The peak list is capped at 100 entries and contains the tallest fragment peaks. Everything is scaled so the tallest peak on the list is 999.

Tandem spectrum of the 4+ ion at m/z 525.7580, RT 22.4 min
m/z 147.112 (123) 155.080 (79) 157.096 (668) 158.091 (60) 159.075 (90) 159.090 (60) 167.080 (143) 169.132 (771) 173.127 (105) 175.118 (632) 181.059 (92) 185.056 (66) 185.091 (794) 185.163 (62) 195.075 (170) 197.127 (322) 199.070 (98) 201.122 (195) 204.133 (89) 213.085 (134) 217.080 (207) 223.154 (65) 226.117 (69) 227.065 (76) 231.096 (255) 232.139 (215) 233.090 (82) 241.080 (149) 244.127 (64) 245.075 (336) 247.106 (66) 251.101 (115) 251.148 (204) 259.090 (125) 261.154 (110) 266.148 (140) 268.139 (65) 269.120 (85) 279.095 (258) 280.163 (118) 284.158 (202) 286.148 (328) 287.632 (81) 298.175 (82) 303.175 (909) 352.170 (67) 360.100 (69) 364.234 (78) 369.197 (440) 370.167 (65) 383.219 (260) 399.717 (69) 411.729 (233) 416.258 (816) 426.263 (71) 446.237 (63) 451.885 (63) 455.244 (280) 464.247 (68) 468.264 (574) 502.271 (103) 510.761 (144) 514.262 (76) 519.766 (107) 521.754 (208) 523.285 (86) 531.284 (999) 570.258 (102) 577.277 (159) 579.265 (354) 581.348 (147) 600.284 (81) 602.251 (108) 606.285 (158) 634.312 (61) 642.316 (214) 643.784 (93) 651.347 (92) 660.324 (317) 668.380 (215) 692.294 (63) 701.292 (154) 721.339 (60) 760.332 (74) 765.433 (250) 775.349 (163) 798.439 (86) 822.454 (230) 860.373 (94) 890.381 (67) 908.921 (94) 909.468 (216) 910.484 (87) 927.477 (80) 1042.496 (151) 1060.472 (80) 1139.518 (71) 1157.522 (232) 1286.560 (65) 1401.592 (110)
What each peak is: 175.118 (y1) | 303.175 (y2) | 416.258 (y3) | 531.284 (y4) | 266.148 (y4++) | 660.324 (y5) | 775.349 (y6) | 890.381 (y7) | 908.921 (y15++) | 606.285 (y15+++) | 185.091 (b2) | 284.158 (b3) | 158.091 (y1-NH3) | 286.148 (y2-NH3) | 514.262 (y4-NH3) | 642.316 (y5-H2O) | 167.080 (b2-H2O) | 157.096 (a2) | 280.163 (int PSI-H2O) | 298.175 (int PSI) | 360.100 (int DED)
Proposed sequence: SPVPSIKKEDEDDEDIQR
Confidence in the match: confident, 99%
Elemental formula: C87H142N24O36 | Theoretical neutral mass: 2099.0019 Da | Error: +0.5 ppm | Backbone bonds with an ion: 9 of 17 | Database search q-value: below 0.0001 | Protein's organism: Phaeodactylum tricornutum | Observed mass: 2099.003 Da | Residues the ladder does not order: S1-P2, P4-E11

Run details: The biological material was derived from Phaeodactylum tricornutum. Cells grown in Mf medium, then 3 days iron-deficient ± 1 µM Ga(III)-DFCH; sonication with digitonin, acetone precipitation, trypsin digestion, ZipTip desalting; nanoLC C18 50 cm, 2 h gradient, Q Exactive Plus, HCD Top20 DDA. Recorded for this sample: material: cells. The digestion used trypsin. Instrument = Q Exactive Plus.